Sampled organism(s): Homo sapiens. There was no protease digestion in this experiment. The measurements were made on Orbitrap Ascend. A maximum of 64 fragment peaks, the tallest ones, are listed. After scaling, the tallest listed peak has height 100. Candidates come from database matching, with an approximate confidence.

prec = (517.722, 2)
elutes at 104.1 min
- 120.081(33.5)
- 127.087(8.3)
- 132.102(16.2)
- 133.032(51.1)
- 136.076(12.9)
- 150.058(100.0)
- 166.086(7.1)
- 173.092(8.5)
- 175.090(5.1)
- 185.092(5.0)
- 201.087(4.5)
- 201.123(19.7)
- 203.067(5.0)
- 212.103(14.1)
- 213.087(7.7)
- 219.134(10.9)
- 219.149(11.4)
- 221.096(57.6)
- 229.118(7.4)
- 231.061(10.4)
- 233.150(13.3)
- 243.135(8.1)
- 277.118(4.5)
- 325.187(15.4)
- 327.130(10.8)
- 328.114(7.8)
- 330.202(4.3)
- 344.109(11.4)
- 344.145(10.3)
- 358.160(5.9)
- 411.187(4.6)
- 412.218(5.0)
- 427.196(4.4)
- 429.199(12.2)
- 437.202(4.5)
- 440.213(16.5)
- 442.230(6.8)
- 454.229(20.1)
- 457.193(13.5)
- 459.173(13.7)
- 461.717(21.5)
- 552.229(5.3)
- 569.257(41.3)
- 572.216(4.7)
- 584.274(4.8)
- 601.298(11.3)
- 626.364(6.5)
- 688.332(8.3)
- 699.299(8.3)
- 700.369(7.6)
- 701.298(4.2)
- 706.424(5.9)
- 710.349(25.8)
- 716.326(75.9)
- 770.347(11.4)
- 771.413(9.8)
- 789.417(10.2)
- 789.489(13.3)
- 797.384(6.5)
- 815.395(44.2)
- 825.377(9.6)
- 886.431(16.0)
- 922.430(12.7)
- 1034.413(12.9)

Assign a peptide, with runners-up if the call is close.
[+42.0106]-ADDIDIEAM
Chance of being right: 0.99

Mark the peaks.
150.06 (y1); 221.10 (y2); 457.19 (b4); 429.20 (a4); 344.11 (b3); 572.22 (b5); 201.09 (a2)
Probable co-eluting peptide: DPNLEFVAM, charge 2, m/z 518.25; its peaks: 213.09 (b2); 327.13 (b3); 440.21 (b4); 569.26 (b5); 716.33 (b6); 815.40 (b7); 886.43 (b8)